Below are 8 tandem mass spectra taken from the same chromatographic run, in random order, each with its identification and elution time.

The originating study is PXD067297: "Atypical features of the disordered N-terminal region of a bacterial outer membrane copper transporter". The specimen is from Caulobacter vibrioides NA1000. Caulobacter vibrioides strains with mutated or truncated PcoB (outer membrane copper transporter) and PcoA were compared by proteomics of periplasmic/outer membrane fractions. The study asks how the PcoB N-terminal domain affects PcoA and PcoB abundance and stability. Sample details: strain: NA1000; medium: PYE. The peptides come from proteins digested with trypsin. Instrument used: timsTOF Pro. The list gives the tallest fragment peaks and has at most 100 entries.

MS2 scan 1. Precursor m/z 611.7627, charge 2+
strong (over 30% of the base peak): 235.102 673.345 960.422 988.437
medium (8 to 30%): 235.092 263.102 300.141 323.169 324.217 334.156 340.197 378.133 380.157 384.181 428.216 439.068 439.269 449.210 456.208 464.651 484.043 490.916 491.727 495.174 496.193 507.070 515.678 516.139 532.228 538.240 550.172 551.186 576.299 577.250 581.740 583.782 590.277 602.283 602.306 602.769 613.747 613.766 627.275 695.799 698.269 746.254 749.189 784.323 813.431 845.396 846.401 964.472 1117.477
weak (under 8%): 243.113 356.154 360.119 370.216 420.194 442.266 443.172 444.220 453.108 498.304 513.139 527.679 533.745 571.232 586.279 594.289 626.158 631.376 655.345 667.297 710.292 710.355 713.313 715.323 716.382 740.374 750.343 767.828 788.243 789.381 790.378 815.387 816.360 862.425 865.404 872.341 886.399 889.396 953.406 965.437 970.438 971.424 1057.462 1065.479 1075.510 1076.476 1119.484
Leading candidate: DFDGDPNKVSE
Assignment confidence: firm, 99%
Peak annotations:
235.092  y2
263.102  b2
334.156  y3
340.197  int. PNK
360.119  b3-H2O
378.133  b3
538.240  b10^2
550.172  b5
576.299  y5
602.769  precursor-H2O^2
655.345  y6-H2O
673.345  y6
845.396  y8
872.341  b8-NH3
960.422  y9
970.438  b9-H2O
971.424  b9-NH3
988.437  b9
1057.462  b10-H2O
RT: 19.5 min

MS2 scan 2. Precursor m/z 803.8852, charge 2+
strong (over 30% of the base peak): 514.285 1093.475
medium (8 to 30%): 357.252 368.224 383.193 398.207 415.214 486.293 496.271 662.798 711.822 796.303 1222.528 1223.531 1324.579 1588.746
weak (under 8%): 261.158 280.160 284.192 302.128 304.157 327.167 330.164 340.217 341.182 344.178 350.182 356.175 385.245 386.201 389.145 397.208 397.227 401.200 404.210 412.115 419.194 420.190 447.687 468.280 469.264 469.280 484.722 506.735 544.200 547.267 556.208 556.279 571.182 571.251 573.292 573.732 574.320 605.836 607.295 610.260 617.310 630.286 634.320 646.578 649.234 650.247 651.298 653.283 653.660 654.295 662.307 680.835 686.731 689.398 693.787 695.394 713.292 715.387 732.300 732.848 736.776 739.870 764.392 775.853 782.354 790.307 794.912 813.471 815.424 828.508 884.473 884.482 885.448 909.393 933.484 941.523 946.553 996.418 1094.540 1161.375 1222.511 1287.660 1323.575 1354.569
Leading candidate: LAVTEPSLFDDDER
Assignment confidence: firm, 99%
Peak annotations:
284.192  b3
304.157  y2
330.164  int. VTE
385.245  b4
401.200  int. AVTE
419.194  y3
486.293  a5
496.271  b5-H2O
514.285  b5
649.234  y5
653.283  y11-H2O^2
711.822  y12^2
796.303  y6
909.393  y7
996.418  y8
1093.475  y9
1222.528  y10
1223.531  y10 iso1
1323.575  y11
RT: 38.6 min

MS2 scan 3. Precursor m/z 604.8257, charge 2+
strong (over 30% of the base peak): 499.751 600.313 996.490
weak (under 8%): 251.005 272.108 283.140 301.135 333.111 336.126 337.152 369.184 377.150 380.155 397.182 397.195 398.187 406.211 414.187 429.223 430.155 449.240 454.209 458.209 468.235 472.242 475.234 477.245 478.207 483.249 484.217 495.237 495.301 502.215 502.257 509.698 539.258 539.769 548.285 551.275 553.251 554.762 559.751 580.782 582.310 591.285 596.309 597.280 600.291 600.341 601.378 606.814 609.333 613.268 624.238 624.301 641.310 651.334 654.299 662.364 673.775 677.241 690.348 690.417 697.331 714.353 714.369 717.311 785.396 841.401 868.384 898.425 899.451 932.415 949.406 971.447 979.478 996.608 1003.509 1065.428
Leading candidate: IVPNANPPVC(cam)K
Assignment confidence: firm, 99%
Peak annotations:
283.140  int. PNA
397.182  int. PNAN
406.211  y3
454.209  int. PPVC(cam)
539.769  y10-NH3^2
548.285  y10^2
591.285  int. PNANPP
596.309  precursor-NH3^2
600.313  y5
609.333  b6
697.331  y6-NH3
714.353  y6
785.396  y7
899.451  y8
979.478  y9-NH3
996.490  y9
RT: 21.2 min

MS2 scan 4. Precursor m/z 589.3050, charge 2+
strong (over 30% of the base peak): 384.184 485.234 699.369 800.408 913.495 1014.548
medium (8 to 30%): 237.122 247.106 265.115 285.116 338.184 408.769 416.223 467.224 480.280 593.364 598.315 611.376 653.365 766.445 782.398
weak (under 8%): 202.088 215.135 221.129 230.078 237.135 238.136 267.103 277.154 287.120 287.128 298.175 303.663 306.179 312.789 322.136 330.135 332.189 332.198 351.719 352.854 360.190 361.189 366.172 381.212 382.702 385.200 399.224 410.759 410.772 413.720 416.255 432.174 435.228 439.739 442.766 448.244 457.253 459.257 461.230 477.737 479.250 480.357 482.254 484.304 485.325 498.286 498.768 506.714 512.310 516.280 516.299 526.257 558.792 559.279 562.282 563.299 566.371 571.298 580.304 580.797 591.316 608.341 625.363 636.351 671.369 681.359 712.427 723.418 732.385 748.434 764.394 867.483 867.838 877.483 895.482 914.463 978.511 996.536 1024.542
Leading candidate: YTLTTLTVHE
Assignment confidence: firm, 99%
Peak annotations:
237.122  a2
237.135  int. VH
247.106  b2-H2O
265.115  b2
285.116  y2
338.184  int. TVH
360.190  b3-H2O
366.172  y3-H2O
384.184  y3
448.244  y8-H2O^2
457.253  y8^2
461.230  b4-H2O
467.224  y4-H2O
479.250  b4
485.234  y4
498.768  y9-H2O^2
562.282  b5-H2O
580.304  b5
580.797  precursor-NH3^2
598.315  y5
681.359  y6-H2O
699.369  y6
782.398  y7-H2O
800.408  y7
895.482  y8-H2O
913.495  y8
996.536  y9-H2O
1014.548  y9
RT: 32.9 min

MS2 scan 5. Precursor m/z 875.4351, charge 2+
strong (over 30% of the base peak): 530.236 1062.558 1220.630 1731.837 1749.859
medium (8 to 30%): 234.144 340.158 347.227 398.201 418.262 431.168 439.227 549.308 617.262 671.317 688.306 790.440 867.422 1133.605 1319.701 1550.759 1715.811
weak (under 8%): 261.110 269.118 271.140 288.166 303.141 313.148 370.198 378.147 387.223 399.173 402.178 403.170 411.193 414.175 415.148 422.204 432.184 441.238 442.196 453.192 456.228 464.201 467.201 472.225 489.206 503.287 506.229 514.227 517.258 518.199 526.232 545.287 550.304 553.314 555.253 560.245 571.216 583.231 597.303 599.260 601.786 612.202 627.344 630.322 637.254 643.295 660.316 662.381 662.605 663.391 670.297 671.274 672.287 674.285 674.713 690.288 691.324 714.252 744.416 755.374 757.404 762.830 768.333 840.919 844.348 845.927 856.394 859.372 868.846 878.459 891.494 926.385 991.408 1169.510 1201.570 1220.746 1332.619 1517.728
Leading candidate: AQAC(cam)VSAGNTGALMAISK
Assignment confidence: firm, 99%
Peak annotations:
234.144  y2
271.140  b3
347.227  y3
418.262  y4
431.168  b4
530.236  b5
549.308  y5
599.260  b6-H2O
617.262  b6
660.316  a7
662.381  y6
670.297  b7-H2O
671.274  b7-NH3
688.306  b7
790.440  y8
859.372  b9
891.494  y9
1062.558  y11
1133.605  y12
1201.570  b13
1220.630  y13
1319.701  y14
1332.619  b14
1550.759  y16
1749.859  precursor
RT: 31.4 min

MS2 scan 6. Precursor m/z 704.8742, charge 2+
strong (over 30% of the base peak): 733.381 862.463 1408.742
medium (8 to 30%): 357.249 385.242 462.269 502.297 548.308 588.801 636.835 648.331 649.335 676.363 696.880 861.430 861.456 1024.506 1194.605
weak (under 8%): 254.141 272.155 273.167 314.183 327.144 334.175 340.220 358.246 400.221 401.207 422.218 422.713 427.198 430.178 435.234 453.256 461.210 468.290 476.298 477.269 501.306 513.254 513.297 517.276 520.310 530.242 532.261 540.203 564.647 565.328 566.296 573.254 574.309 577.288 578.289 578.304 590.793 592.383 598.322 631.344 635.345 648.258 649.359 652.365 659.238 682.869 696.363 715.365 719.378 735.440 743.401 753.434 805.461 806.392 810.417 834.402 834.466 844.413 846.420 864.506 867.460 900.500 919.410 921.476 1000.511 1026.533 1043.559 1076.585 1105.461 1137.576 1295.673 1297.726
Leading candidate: LTGLYQGVDLSSR
Assignment confidence: firm, 99%
Peak annotations:
272.155  b3
334.175  int. GLY
357.249  a4
385.242  b4
422.218  y8-H2O^2
422.713  y8-NH3^2
462.269  y4
520.310  a5
548.308  b5
577.288  y5
588.801  y11-H2O^2
648.331  y12^2
676.363  b6
696.363  precursor-NH3^2
715.365  b7-H2O
733.381  b7
844.413  y8-NH3
861.430  y8
1024.506  y9
1043.559  b10-NH3
1137.576  y10
1194.605  y11
1295.673  y12
1408.742  precursor
RT: 33.0 min

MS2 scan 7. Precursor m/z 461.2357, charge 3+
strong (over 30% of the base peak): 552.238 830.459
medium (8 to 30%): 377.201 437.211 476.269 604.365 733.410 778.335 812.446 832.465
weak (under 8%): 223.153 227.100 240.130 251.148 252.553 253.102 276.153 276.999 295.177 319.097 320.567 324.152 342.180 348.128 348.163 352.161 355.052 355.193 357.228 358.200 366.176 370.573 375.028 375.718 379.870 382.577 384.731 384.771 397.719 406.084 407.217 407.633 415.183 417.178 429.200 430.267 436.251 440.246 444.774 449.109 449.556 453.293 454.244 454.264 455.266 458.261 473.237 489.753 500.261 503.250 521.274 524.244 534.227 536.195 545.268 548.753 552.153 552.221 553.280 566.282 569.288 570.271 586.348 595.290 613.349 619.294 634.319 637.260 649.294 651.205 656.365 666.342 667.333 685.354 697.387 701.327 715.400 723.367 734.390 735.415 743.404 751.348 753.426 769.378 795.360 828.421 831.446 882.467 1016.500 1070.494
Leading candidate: HLDADPEKVTEK
Assignment confidence: firm, 99%
Peak annotations:
223.153  a2
227.100  int. PE
251.148  b2
276.153  y2
348.163  b3-H2O
355.193  int. PEK
358.200  y6-H2O^2
366.176  b3
377.201  y3
407.217  y7-NH3^2
415.183  int. LDAD
437.211  b4
454.264  int. PEKV
458.261  y4-H2O
476.269  y4
503.250  b9^2
524.244  a5
534.227  b5-H2O
545.268  b10-NH3^2
552.238  b5
566.282  y10^2
586.348  y5-H2O
604.365  y5
649.294  b6
715.400  y6-H2O
733.410  y6
778.335  b7
812.446  y7-H2O
830.459  y7
RT: 16.9 min

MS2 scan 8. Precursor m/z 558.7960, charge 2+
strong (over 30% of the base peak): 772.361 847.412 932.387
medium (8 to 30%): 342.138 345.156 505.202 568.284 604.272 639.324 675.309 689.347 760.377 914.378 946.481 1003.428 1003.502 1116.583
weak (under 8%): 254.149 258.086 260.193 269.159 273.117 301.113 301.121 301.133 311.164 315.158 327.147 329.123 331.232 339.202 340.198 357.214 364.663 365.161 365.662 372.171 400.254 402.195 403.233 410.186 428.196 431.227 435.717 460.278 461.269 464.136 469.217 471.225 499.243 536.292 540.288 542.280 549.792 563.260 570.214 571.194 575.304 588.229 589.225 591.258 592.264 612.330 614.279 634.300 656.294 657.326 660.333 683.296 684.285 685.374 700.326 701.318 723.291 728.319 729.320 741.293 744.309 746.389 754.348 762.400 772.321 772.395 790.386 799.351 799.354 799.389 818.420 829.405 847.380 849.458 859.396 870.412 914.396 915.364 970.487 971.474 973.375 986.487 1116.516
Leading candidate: IGVSANDEAIK
Assignment confidence: firm, 99%
Peak annotations:
260.193  y2
273.117  int. SAN
301.113  int. AND
331.232  y3
339.202  b4-H2O
357.214  b4
460.278  y4
549.792  precursor-H2O^2
575.304  y5
657.326  b7
689.347  y6
760.377  y7
829.405  y8-H2O
847.412  y8
946.481  y9
970.487  b10
986.487  y10-NH3
1003.502  y10
1116.583  precursor
RT: 22.6 min